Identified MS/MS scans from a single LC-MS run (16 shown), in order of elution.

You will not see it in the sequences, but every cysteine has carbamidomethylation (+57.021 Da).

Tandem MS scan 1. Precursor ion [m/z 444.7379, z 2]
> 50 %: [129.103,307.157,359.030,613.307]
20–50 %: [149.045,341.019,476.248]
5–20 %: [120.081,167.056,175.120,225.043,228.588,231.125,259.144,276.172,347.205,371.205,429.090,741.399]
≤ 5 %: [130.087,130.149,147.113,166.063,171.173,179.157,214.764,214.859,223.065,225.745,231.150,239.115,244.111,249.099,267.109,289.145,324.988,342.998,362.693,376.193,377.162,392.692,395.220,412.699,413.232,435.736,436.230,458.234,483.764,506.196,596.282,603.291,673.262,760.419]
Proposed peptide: FKHEATR (very high, 99%)
Explained peaks: 175.120 = y1 +R | 347.205 = y3 +AT | 476.248 = y4 +E | 741.399 = y6 +KH | 371.205 = y6++ | 276.172 = b2 +FK | 413.232 = b3 +H | 613.307 = b5 +EA | 307.157 = b5++ | 458.234 = y4-H2O | 362.693 = y6-NH3++ | 259.144 = b2-NH3 | 395.220 = b3-H2O | 596.282 = b5-NH3 | 435.736 = parent-H2O++ | 436.230 = parent-NH3++ | 239.115 = int HE-CO | 249.099 = int HE-H2O | 267.109 = int HE | 120.081 = immonium F

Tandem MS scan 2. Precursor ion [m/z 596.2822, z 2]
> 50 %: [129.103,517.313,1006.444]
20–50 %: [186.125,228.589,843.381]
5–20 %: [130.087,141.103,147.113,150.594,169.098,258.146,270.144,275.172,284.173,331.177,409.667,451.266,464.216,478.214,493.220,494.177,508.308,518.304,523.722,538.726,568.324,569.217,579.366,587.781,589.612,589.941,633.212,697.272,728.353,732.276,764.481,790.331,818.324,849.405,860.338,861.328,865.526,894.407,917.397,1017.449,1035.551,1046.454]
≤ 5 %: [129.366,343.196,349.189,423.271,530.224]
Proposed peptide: GKYDCGHVQK (very high, 99%)
Explained peaks: 147.113 = y1 +K | 275.172 = y2 +Q | 568.324 = y5 +GHV | 728.353 = y6 +C | 843.381 = y7 +D | 1006.444 = y8 +Y | 186.125 = b2 +GK | 349.189 = b3 +Y | 464.216 = b4 +D | 818.324 = b7 +CGH | 409.667 = b7++ | 917.397 = b8 +V | 129.103 = y1-H2O | 130.087 = y1-NH3 | 258.146 = y2-NH3 | 169.098 = b2-NH3 | 331.177 = b3-H2O | 790.331 = a7

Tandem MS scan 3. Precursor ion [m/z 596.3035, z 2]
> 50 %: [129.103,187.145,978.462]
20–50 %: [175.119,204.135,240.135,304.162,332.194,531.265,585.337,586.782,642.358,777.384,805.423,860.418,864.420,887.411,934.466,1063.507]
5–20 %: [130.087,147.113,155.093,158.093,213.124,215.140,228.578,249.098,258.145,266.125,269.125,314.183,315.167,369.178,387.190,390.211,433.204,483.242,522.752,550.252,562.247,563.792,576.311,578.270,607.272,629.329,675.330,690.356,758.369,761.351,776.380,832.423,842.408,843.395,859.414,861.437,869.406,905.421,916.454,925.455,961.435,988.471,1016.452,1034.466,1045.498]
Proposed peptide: KEEYGPGVQGK (very high, 99%)
Explained peaks: 147.113 = y1 +K | 204.135 = y2 +G | 332.194 = y3 +Q | 585.337 = y6 +PGV | 642.358 = y7 +G | 805.423 = y8 +Y | 934.466 = y9 +E | 1063.507 = y10 +E | 258.145 = b2 +KE | 387.190 = b3 +E | 550.252 = b4 +Y | 607.272 = b5 +G | 761.351 = b7 +PG | 860.418 = b8 +V | 988.471 = b9 +Q | 1045.498 = b10 +G | 129.103 = y1-H2O | 130.087 = y1-NH3 | 314.183 = y3-H2O | 315.167 = y3-NH3 | 916.454 = y9-H2O | 240.135 = b2-H2O | 369.178 = b3-H2O | 842.408 = b8-H2O | 843.395 = b8-NH3 | 832.423 = a8

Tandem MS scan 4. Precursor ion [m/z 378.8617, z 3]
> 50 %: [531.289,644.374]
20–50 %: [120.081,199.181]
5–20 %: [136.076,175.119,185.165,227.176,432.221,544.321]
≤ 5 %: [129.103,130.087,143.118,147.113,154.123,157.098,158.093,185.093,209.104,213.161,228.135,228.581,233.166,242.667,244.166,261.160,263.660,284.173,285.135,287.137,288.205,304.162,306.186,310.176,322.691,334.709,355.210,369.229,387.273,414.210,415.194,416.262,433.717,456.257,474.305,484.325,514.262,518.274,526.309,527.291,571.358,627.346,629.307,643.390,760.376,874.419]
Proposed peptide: FLNNQYAHK (high, 90%)
Explained peaks: 147.113 = y1 +K | 284.173 = y2 +H | 355.210 = y3 +A | 518.274 = y4 +Y | 760.376 = y6 +NQ | 874.419 = y7 +N | 261.160 = b2 +FL | 129.103 = y1-H2O | 130.087 = y1-NH3 | 629.307 = y5-NH3 | 233.166 = a2 | 120.081 = immonium F | 136.076 = immonium Y

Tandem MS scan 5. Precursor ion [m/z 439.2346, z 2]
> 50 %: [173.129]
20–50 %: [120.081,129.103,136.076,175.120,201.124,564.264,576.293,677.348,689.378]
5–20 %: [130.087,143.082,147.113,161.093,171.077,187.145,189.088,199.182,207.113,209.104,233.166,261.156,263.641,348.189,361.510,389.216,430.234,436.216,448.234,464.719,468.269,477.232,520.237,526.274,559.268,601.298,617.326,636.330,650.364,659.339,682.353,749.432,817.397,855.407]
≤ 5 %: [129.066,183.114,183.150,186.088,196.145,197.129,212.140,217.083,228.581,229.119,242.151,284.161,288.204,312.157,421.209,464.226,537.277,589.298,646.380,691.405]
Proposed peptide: SLLSESNK (very high, 99%)
Explained peaks: 147.113 = y1 +K | 261.156 = y2 +N | 348.189 = y3 +S | 477.232 = y4 +E | 564.264 = y5 +S | 677.348 = y6 +L | 201.124 = b2 +SL | 129.103 = y1-H2O | 130.087 = y1-NH3 | 659.339 = y6-H2O | 183.114 = b2-H2O | 173.129 = a2 | 430.234 = parent-H2O++

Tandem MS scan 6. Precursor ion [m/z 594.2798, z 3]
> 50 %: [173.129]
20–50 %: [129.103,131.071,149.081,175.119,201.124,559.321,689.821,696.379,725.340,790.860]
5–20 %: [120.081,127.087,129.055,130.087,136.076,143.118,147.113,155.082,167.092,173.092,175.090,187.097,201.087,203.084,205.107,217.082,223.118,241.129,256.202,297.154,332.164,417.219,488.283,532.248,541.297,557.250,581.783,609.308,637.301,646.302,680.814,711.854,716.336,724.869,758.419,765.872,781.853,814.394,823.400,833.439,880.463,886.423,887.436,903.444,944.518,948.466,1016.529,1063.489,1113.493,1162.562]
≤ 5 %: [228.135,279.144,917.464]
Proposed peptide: SLMASEVDDHHAAIER (very high, 99%)
Explained peaks: 175.119 = y1 +R | 488.283 = y4 +AIE | 559.321 = y5 +A | 696.379 = y6 +H | 833.439 = y7 +H | 417.219 = y7++ | 948.466 = y8 +D | 1063.489 = y9 +D | 532.248 = y9++ | 1162.562 = y10 +V | 581.783 = y10++ | 646.302 = y11++ +E | 689.821 = y12++ +S | 725.340 = y13++ +A | 790.860 = y14++ +M | 201.124 = b2 +SL | 332.164 = b3 +M | 637.301 = y11-H2O++ | 680.814 = y12-H2O++ | 716.336 = y13-H2O++ | 781.853 = y14-H2O++ | 173.129 = a2 | 175.090 = int MA-CO | 203.084 = int MA | 217.082 = int SE

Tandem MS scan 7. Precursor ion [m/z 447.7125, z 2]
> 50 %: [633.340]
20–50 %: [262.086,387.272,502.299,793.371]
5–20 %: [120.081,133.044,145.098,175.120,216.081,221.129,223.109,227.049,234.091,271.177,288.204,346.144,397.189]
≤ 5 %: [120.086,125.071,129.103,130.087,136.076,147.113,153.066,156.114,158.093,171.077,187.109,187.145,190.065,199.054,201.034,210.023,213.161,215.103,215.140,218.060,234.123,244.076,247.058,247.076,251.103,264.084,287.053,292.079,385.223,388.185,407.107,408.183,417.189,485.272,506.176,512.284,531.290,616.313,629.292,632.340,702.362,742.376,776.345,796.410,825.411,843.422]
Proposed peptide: TCMDVLR (very high, 99%)
Explained peaks: 175.120 = y1 +R | 288.204 = y2 +L | 387.272 = y3 +V | 502.299 = y4 +D | 633.340 = y5 +M | 793.371 = y6 +C | 397.189 = y6++ | 262.086 = b2 +TC | 158.093 = y1-NH3 | 271.177 = y2-NH3 | 485.272 = y4-NH3 | 616.313 = y5-NH3 | 776.345 = y6-NH3 | 388.185 = y6-H2O++ | 244.076 = b2-H2O | 234.091 = a2 | 187.109 = int DV-CO | 213.161 = int VL | 215.103 = int DV | 247.076 = int MD | 264.084 = int CM-CO | 292.079 = int CM | 346.144 = int MDV | 407.107 = int CMD | 506.176 = int CMDV | 133.044 = immonium C(cam)

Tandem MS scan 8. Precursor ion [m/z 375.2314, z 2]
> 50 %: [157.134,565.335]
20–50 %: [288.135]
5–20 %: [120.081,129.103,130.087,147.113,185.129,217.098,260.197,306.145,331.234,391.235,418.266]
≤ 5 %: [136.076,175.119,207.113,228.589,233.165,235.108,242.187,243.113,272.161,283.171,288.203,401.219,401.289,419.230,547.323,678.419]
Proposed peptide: AIFSALK (very high, 99%)
Explained peaks: 147.113 = y1 +K | 260.197 = y2 +L | 331.234 = y3 +A | 418.266 = y4 +S | 565.335 = y5 +F | 283.171 = y5++ | 678.419 = y6 +I | 185.129 = b2 +AI | 419.230 = b4 +FS | 129.103 = y1-H2O | 130.087 = y1-NH3 | 242.187 = y2-H2O | 547.323 = y5-H2O | 401.219 = b4-H2O | 157.134 = a2 | 391.235 = a4 | 207.113 = int FS-CO | 217.098 = int FS-H2O | 235.108 = int FS | 272.161 = int SAL | 288.135 = int FSA-H2O | 306.145 = int FSA | 120.081 = immonium F

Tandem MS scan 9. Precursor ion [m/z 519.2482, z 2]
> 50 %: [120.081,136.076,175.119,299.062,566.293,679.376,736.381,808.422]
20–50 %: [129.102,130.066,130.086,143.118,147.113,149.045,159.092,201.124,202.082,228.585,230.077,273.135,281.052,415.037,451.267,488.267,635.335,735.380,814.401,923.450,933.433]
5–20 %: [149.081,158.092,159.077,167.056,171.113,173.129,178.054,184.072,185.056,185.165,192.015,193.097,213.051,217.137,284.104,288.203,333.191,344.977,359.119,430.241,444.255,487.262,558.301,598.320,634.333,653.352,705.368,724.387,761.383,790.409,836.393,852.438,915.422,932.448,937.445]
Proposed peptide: NDELDYLR (very high, 99%)
Explained peaks: 175.119 = y1 +R | 288.203 = y2 +L | 451.267 = y3 +Y | 566.293 = y4 +D | 679.376 = y5 +L | 808.422 = y6 +E | 923.450 = y7 +D | 230.077 = b2 +ND | 359.119 = b3 +E | 158.092 = y1-NH3 | 790.409 = y6-H2O | 213.051 = b2-NH3 | 202.082 = a2 | 136.076 = immonium Y

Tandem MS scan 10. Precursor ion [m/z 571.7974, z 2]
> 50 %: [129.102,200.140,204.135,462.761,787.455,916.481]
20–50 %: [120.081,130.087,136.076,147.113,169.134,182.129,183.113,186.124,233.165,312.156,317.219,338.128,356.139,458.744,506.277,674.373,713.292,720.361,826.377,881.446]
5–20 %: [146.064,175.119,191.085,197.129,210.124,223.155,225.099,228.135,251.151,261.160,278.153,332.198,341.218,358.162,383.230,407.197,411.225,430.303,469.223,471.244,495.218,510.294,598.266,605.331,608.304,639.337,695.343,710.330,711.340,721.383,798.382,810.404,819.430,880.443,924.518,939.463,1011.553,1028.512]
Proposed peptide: MSHLEDILGK (very high, 99%)
Explained peaks: 147.113 = y1 +K | 204.135 = y2 +G | 317.219 = y3 +L | 430.303 = y4 +I | 674.373 = y6 +ED | 787.455 = y7 +L | 924.518 = y8 +H | 462.761 = y8++ | 1011.553 = y9 +S | 506.277 = y9++ | 356.139 = b3 +MSH | 469.223 = b4 +L | 598.266 = b5 +E | 713.292 = b6 +D | 826.377 = b7 +I | 939.463 = b8 +L | 129.102 = y1-H2O | 130.087 = y1-NH3 | 186.124 = y2-H2O | 338.128 = b3-H2O | 191.085 = a2 | 798.382 = a7 | 358.162 = int LED | 471.244 = int LEDI | 495.218 = int HLED

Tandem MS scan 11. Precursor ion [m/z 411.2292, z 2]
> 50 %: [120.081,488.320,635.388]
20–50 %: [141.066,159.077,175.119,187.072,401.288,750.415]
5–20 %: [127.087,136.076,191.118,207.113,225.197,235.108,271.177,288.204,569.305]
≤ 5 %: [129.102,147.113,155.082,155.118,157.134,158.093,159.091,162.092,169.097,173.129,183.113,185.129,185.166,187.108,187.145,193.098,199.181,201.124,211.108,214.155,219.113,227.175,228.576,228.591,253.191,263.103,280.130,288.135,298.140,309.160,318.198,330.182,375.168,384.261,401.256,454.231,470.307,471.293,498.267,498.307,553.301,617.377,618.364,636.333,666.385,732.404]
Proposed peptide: ADFSLLR (very high, 99%)
Explained peaks: 175.119 = y1 +R | 288.204 = y2 +L | 401.288 = y3 +L | 488.320 = y4 +S | 635.388 = y5 +F | 318.198 = y5++ | 750.415 = y6 +D | 187.072 = b2 +AD | 158.093 = y1-NH3 | 271.177 = y2-NH3 | 384.261 = y3-NH3 | 470.307 = y4-H2O | 471.293 = y4-NH3 | 617.377 = y5-H2O | 618.364 = y5-NH3 | 732.404 = y6-H2O | 159.077 = a2 | 173.129 = int SL-CO | 183.113 = int SL-H2O | 199.181 = int LL-CO | 201.124 = int SL | 207.113 = int FS-CO | 227.175 = int LL | 235.108 = int FS | 263.103 = int DF | 120.081 = immonium F

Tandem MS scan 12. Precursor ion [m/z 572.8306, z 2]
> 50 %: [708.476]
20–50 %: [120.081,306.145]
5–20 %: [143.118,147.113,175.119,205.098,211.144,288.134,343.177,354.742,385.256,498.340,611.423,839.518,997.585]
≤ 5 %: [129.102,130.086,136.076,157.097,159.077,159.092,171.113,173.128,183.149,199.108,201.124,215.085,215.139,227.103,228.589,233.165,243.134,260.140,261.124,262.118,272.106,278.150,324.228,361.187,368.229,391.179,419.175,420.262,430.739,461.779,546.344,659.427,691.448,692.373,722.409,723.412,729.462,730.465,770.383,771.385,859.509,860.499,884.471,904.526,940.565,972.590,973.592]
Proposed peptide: FGTMPLLPIR (very high, 99%)
Explained peaks: 175.119 = y1 +R | 385.256 = y3 +PI | 498.340 = y4 +L | 611.423 = y5 +L | 708.476 = y6 +P | 354.742 = y6++ | 839.518 = y7 +M | 420.262 = y7++ | 940.565 = y8 +T | 997.585 = y9 +G | 205.098 = b2 +FG | 306.145 = b3 +T | 368.229 = y3-NH3 | 691.448 = y6-NH3 | 461.779 = y8-H2O++ | 288.134 = b3-H2O | 419.175 = b4-H2O | 278.150 = a3 | 159.077 = int GT | 183.149 = int PL-CO | 211.144 = int PL | 324.228 = int PLL | 120.081 = immonium F

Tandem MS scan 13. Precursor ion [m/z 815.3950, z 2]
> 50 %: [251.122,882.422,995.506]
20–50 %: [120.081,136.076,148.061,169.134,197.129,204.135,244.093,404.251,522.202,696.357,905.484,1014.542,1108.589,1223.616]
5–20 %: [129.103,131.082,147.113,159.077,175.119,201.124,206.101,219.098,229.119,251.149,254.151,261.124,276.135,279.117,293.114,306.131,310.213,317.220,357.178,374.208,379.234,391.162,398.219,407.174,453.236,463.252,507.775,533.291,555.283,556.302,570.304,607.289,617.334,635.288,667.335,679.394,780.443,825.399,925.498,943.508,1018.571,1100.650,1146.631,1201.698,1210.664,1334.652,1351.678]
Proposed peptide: MFQDLLGEYESLGK (very high, 99%)
Explained peaks: 147.113 = y1 +K | 204.135 = y2 +G | 317.220 = y3 +L | 404.251 = y4 +S | 533.291 = y5 +E | 696.357 = y6 +Y | 825.399 = y7 +E | 882.422 = y8 +G | 995.506 = y9 +L | 1108.589 = y10 +L | 1223.616 = y11 +D | 1351.678 = y12 +Q | 279.117 = b2 +MF | 407.174 = b3 +Q | 522.202 = b4 +D | 635.288 = b5 +L | 129.103 = y1-H2O | 1334.652 = y12-NH3 | 667.335 = y12-H2O++ | 251.122 = a2 | 607.289 = a5 | 201.124 = int SL | 229.119 = int DL | 244.093 = int QD | 276.135 = int FQ | 293.114 = int EY | 357.178 = int QDL | 391.162 = int FQD | 120.081 = immonium F | 136.076 = immonium Y
Apparently also in the isolation window: AIVHAVGQELQVTGPFNLQLIAK, charge 3, m/z 816.13; its peaks: 905.484 = b9 | 1018.571 = b10 | 1100.650 = y10 | 1146.631 = b11 | 1201.698 = y11

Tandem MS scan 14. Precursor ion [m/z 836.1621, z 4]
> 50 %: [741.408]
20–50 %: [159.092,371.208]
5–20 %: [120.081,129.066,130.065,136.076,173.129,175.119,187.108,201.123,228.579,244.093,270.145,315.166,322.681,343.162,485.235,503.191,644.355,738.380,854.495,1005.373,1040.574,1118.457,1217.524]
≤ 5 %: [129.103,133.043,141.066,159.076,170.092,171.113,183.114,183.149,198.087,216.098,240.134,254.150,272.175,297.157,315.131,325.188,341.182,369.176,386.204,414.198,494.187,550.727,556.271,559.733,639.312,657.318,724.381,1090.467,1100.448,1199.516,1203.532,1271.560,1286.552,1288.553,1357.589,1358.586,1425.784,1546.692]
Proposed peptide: GADVAAATVLTFLDSHCEVNTEWLPPMLQR (high, 90%)
Explained peaks: 175.119 = y1 +R | 644.355 = y5 | 322.681 = y5++ | 741.408 = y6 +P | 371.208 = y6++ | 854.495 = y7 +L | 1040.574 = y8 +W | 129.066 = b2 +GA | 244.093 = b3 +D | 343.162 = b4 +V | 414.198 = b5 +A | 485.235 = b6 +A | 556.271 = b7 +A | 657.318 = b8 +T | 724.381 = y6-NH3 | 639.312 = b8-H2O | 738.380 = b9-H2O | 216.098 = a3 | 315.166 = a4 | 386.204 = a5 | 171.113 = int VA | 173.129 = int TV-CO | 183.114 = int TV-H2O | 201.123 = int TV | 503.191 = int CEVN | 120.081 = immonium F | 133.043 = immonium C(cam) | 159.092 = immonium W

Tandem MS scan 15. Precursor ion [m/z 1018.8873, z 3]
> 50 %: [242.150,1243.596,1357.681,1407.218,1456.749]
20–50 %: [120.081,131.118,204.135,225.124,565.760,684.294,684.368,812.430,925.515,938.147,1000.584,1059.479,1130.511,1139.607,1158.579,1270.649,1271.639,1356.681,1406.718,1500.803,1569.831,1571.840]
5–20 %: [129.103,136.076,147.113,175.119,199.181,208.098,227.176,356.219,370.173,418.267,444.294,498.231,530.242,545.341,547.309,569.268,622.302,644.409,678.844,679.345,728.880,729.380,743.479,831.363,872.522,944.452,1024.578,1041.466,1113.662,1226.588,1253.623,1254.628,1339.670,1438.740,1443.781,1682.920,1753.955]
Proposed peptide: LLELMENTDVIIVAGGDGTLQEVVTGVLR (very high, 99%)
Explained peaks: 175.119 = y1 +R | 444.294 = y4 +GVL | 545.341 = y5 +T | 644.409 = y6 +V | 743.479 = y7 +V | 872.522 = y8 +E | 1000.584 = y9 +Q | 1113.662 = y10 +L | 1443.781 = y14 | 1500.803 = y15 +G | 1571.840 = y16 +A | 227.176 = b2 +LL | 356.219 = b3 +E | 729.380 = b6 +LME | 1158.579 = b10 | 1254.628 = b11-NH3 | 199.181 = a2

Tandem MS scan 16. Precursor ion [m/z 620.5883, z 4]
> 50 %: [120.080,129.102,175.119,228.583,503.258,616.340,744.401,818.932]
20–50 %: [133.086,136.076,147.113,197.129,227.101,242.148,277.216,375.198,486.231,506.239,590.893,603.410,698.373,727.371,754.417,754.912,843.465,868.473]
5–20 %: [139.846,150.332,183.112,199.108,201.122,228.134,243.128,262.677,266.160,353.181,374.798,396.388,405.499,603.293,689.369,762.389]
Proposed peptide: KHFGAVEAKPELSLEVQLQAER (high, 90%)
Explained peaks: 175.119 = y1 +R | 375.198 = y3 +AE | 503.258 = y4 +Q | 616.340 = y5 +L | 744.401 = y6 +Q | 843.465 = y7 +V | 266.160 = b2 +KH | 754.417 = b14++ | 818.932 = b15++ +E | 868.473 = b16++ +V | 486.231 = y4-NH3 | 243.128 = y4-H2O++ | 727.371 = y6-NH3 | 183.112 = int LS-H2O | 199.108 = int PE-CO | 201.122 = int LS | 227.101 = int PE | 228.134 = int VQ | 242.148 = int QL | 120.080 = immonium F | 754.912 = b14++ isotope

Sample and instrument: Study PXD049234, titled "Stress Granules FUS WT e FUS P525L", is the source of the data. Derived from Homo sapiens. The study characterises the protein content of stress granules in a neural human cell model carrying wild-type FUS or the ALS-linked FUS P525L mutant. Stress granules induced by arsenite were immunoprecipitated through GFP-tagged G3BP1, with beads-only controls, in triplicate. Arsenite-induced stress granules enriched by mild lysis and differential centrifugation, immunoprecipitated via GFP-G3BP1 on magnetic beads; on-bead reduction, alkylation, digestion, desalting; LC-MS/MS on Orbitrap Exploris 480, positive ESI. Sample conditions: material: stress granule immunoprecipitate; genotype: FUS P525L; treatment: anti-GFP pull-down (GFP-G3BP1); stress: sodium arsenite 0.5 mM. Proteolysis: trypsin. The instrument was Orbitrap Exploris 480, and the fragmentation method was HCD.